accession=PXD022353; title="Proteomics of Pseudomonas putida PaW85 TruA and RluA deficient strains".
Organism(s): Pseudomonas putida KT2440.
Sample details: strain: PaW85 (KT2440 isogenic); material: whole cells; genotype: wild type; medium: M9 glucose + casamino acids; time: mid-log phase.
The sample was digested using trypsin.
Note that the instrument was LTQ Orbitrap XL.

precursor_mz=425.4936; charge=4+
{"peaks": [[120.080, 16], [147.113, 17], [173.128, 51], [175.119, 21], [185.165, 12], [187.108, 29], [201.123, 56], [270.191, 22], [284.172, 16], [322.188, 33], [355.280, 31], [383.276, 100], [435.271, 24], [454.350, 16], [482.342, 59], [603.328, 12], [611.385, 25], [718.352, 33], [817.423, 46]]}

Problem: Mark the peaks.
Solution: y(1)+ +K = 147.113, y(2)+ +H = 284.172, y(5)+ +AFT = 603.328, y(6)+ +D = 718.352, y(7)+ +V = 817.423, b(2)+ +RL = 270.191, b(3)+ +I = 383.276, b(4)+ +V = 482.342, b(5)+ +E = 611.385, a(3)+ = 355.280, a(4)+ = 454.350, SI-CO internal = 173.128, SI internal = 201.123, immonium F = 120.080

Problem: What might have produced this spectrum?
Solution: RLIVEASIVDAFTHK
Posterior probability: 0.99

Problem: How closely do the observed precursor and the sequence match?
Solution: The deviation from the calculated m/z of 425.4939 is -0.7 ppm.

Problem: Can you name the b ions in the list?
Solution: b2, b3, b4 and b5.